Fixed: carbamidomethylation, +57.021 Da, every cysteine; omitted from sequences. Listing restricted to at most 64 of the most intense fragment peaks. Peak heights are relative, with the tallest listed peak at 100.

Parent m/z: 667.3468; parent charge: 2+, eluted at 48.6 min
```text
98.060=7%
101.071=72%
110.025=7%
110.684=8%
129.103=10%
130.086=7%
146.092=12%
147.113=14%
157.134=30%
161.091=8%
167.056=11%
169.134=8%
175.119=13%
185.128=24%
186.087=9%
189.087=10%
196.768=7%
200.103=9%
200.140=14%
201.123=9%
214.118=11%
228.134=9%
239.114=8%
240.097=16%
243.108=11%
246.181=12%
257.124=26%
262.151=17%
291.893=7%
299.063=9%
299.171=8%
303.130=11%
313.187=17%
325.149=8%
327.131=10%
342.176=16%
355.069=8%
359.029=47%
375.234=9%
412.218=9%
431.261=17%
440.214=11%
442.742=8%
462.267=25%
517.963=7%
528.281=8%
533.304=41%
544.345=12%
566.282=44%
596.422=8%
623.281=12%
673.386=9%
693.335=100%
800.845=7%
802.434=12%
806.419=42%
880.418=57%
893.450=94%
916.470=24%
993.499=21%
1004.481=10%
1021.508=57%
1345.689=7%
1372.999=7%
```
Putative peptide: LAQQSICASLSR
Posterior probability: 99%
Mods: only the fixed ones
Monoisotopic mass: 1332.6820 Da
Precursor error: -2.2 ppm
Bonds covered: 10 of 11
Species: Dicentrarchus labrax
Order not fixed by the main ion series: L1-A2
Fragment matches:
- immonium Q, 101.071
- a2, 157.134
- y1, 175.119
- b2, 185.128
- internal AQ, 200.103
- internal SI, 201.123
- internal QQ, 257.124
- y2, 262.151
- b3, 313.187
- y3, 375.234
- y4, 462.267
- b5, 528.281
- y5, 533.304
- y10-H2O^2, 566.282
- y6, 693.335
- y7, 806.419
- y8, 893.450
- y9-NH3, 1004.481
- y9, 1021.508

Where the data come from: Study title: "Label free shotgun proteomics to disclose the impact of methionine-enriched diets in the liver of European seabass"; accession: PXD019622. The sample material stems from Dicentrarchus labrax. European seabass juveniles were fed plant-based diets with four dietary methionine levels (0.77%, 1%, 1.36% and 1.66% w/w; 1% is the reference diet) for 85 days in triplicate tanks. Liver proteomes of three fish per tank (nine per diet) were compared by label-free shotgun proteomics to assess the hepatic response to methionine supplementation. Sample conditions: material: liver; time: 85 days of feeding. The peptides result from digestion with trypsin. The spectra were recorded on Q Exactive.